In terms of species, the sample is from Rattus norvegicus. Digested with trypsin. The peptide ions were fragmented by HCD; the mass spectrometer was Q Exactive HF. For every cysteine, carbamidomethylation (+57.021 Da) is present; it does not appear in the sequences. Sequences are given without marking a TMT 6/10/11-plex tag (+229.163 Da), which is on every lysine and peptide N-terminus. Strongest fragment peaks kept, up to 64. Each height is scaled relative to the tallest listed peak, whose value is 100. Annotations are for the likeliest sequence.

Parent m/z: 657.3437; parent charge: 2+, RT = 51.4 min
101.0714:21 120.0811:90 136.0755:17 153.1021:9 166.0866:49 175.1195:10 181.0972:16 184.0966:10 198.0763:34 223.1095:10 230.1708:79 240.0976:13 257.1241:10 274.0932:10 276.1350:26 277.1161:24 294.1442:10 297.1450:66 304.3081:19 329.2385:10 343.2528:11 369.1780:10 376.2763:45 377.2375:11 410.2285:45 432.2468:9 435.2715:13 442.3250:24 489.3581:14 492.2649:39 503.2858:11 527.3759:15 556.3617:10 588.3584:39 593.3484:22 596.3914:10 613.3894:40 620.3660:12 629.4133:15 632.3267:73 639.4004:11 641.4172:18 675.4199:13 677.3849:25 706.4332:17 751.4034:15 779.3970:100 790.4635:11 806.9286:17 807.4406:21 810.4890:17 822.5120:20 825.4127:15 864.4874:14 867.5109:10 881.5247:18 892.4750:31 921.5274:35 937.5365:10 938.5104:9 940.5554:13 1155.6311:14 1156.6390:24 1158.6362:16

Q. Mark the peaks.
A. 166.0866 -> y1, 294.1442 -> y2, 432.2468 -> b2, 503.2858 -> b3, 632.3267 -> b4, 779.3970 -> b5, 892.4750 -> b6, 276.1350 -> y2-H2O, 277.1161 -> y2-NH3, 751.4034 -> a5, 864.4874 -> a6, 101.0714 -> imm(Q), 120.0811 -> imm(F), 230.1708 -> whole tag

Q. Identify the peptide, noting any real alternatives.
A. MAAEFIQQF
Certainty: 99%

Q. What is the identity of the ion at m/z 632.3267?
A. The ion b4 accounts for m/z 632.3267: the first 4 residues (MAAE), charge 1+.

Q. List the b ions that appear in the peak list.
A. b2, b3, b4, b5 and b6.

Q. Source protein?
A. Vesicle-fusing ATPase (Nsf, Q9QUL6), residues 117 to 125; number of other genes with the same peptide: 1.

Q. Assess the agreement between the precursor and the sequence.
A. m/z (calc) = 657.3417; error = +3.0 ppm.